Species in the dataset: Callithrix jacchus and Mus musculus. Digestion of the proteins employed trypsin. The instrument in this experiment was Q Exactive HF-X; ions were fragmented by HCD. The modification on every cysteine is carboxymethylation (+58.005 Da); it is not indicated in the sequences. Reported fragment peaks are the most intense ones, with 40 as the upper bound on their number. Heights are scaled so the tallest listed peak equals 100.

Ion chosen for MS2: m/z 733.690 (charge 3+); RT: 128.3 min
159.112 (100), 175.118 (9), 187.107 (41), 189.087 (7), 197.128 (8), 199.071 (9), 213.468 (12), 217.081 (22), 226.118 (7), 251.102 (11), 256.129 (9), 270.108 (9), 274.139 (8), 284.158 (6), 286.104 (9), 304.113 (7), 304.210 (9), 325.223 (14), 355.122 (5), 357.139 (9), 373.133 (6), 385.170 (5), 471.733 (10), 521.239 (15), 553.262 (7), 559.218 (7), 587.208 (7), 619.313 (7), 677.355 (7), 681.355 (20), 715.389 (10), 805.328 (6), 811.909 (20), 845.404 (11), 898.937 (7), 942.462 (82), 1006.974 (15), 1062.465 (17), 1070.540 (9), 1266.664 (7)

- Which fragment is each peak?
  175.118 → y1 +R
619.313 → y7
845.404 → y9 +PE
942.462 → y10 +P
471.733 → y10^2+
1070.540 → y11 +K
1266.664 → y13 +PV
677.355 → y14^2+ +S
811.909 → y17^2+ +PGD
898.937 → y19^2+ +SS
1006.974 → y21^2+ +SE
187.107 → b2 +SV
274.139 → b3 +S
256.129 → b3-H2O
385.170 → b4-H2O
159.112 → a2
189.087 → ST internal
197.128 → PV internal
199.071 → SE-H2O internal
217.081 → SE internal
270.108 → PGD internal
284.158 → SPV internal
286.104 → SES-H2O internal
304.113 → SES internal
325.223 → PVK internal
357.139 → SPGD internal
553.262 → PGDSPV internal

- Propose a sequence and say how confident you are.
  SVSESSPGDSPVKPPEGSTGAAR [confident]

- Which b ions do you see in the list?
  b2 and b3.

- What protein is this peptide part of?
  Caskin-1 (CASKIN1, F7E897, Callithrix jacchus), residues 423 to 445.

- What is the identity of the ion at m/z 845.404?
  For m/z 845.404, the assignment is y9: the last 9 residues (PEGSTGAAR), charge 1+.